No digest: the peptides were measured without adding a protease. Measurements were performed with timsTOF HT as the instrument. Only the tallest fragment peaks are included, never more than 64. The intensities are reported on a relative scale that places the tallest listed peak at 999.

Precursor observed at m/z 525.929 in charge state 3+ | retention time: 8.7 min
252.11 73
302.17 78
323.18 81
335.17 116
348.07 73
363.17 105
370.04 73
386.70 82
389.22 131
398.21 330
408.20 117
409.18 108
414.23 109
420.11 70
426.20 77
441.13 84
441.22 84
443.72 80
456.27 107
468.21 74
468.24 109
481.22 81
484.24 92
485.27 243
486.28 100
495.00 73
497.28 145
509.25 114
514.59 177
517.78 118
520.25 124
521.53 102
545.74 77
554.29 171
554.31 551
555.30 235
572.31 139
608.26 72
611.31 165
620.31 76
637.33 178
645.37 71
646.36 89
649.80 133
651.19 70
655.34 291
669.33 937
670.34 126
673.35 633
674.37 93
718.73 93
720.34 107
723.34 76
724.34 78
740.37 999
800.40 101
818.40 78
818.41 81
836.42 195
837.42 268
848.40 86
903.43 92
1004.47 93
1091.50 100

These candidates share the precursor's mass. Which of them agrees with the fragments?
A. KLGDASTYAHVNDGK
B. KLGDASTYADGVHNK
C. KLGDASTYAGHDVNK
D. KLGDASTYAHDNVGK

The answer is B. Count of matched b and y ions: 12 for A, 15 for B, 12 for C and 12 for D.

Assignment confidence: 99%
Annotated peaks:
y3 398.21
y4 497.28
y5 554.31
y6 669.33
y6²⁺ 335.17
y7 740.37
y8 903.43
y9 1004.47
y10 1091.50
y14²⁺ 724.34
b4 414.23
b5 485.27
b6 572.31
b7 673.35
b8 836.42
y7-NH3 723.34
b5-NH3 468.24
b6-H2O 554.29
b7-H2O 655.34
b8-H2O 818.41
b13-NH3²⁺ 649.80
prec-NH3³⁺ 520.25
internal GVHN 408.20
internal DGVH 409.18